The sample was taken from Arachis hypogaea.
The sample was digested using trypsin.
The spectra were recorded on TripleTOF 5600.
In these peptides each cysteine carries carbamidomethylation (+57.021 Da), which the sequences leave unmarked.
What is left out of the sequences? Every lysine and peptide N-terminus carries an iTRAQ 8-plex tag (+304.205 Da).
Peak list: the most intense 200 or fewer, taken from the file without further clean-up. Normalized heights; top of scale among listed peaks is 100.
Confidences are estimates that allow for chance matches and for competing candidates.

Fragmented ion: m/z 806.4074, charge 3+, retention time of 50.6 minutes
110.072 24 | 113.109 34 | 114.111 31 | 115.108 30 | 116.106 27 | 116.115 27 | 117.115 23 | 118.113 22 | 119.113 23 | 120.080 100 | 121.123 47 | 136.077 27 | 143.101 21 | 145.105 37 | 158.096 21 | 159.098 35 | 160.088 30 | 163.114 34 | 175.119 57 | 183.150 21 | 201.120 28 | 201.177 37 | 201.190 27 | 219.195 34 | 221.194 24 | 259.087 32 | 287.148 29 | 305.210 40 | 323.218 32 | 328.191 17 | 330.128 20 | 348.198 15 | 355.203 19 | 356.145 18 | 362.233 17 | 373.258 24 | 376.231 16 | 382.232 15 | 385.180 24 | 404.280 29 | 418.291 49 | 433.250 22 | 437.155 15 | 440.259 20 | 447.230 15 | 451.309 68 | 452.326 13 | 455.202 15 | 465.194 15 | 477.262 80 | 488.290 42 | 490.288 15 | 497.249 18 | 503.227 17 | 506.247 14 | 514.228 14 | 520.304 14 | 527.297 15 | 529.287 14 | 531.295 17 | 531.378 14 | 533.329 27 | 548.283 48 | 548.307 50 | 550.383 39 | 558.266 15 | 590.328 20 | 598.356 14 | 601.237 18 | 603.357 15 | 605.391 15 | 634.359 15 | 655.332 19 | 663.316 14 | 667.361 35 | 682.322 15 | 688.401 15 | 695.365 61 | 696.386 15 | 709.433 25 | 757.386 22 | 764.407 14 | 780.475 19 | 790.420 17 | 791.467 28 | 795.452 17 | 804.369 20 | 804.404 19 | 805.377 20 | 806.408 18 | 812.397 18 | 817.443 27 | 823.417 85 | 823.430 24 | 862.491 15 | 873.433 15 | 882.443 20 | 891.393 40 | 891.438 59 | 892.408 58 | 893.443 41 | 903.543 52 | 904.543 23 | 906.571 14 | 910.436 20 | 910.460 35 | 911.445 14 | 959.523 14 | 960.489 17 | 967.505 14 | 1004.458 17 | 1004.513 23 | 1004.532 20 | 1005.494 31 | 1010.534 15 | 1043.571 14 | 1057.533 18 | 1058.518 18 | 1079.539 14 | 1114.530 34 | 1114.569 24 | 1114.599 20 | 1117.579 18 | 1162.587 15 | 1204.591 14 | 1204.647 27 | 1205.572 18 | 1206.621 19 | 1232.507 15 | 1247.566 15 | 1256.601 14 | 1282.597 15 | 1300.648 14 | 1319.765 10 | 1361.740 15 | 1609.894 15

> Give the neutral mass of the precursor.
Using (m/z − 1.00728) × 3, the mass is 2416.200 Da.

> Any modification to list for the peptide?
No, nothing to report.

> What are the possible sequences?
GDAFQSFGVSLLSSNDDVVR
How sure: near certain

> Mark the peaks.
reporter: 113.109
reporter: 114.111
reporter: 115.108
reporter: 116.106
reporter: 116.115
reporter: 117.115
reporter: 118.113
reporter: 119.113
y1-NH3: 158.096
y1: 175.119
internal-DDV: 330.128
b1: 362.233
y3: 373.258
b2: 477.262
y4: 488.290
a3: 520.304
b3: 548.307
b4: 695.365
y7: 804.369
y7 isotope: 805.377
b5: 823.430
b6-NH3: 893.443
b6: 910.460
y9: 1004.513
b7: 1057.533
b8: 1114.530
y10: 1117.579
b10: 1300.648

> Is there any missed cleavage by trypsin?
Zero.

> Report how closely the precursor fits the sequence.
We calculate m/z 806.4132, so the error is -7.2 ppm.